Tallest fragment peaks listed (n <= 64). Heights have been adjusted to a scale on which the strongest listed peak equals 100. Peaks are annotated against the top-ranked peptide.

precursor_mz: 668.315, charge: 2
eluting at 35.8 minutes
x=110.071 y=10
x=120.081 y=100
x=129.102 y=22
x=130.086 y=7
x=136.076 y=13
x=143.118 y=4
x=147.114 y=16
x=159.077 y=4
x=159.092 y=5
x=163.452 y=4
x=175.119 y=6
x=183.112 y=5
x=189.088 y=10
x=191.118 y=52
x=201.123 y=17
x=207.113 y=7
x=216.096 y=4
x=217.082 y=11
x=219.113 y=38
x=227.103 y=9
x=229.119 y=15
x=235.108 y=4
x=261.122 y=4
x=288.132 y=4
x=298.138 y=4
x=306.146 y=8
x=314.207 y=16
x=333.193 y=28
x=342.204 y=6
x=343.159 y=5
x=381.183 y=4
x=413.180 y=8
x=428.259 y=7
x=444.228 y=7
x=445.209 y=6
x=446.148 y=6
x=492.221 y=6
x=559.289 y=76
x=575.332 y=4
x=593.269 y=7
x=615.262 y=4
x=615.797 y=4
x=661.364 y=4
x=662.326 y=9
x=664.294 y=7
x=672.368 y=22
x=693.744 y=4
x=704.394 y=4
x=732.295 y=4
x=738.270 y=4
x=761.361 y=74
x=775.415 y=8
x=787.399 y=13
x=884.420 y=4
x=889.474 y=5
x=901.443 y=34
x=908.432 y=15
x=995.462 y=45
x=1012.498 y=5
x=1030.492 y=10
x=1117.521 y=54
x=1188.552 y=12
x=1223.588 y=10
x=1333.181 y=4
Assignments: 120.081 = imm(F), 129.102 = y_1-H2O, 130.086 = y_1-NH3, 147.114 = y_1, 159.077 = int. AS, 159.092 = imm(W), 189.088 = int. SE-CO, 191.118 = a_2, 201.123 = int. DL-CO, 217.082 = int. SE, 219.113 = b_2, 227.103 = int. PE, 229.119 = int. DL, 288.132 = b_3-H2O, 306.146 = b_3, 333.193 = y_2, 413.180 = int. PEW, 444.228 = y_3-H2O, 445.209 = y_3-NH3, 559.289 = y_4, 672.368 = y_5, 787.399 = y_6, 884.420 = y_7-NH3, 901.443 = y_7, 1030.492 = y_8, 1117.521 = y_9, 1188.552 = y_10
Peptide candidates:
- FASENDLPEWK, probability 99%
Modified residues: none | Molecular formula: C61H86N14O20 | Calculated monoisotopic mass: 1334.6143 Da | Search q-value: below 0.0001 | Protein: Ran-specific GTPase-activating protein (RANBP1, P43487) | Protein's organism: Homo sapiens | Precursor neutral mass: 1334.615 Da | Order taken from the database: P8-E9

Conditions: Source species: Homo sapiens. Conditions of this sample: material: cell lysate affinity pull-down. Cleaved with trypsin. Measured on Q Exactive Plus (HCD).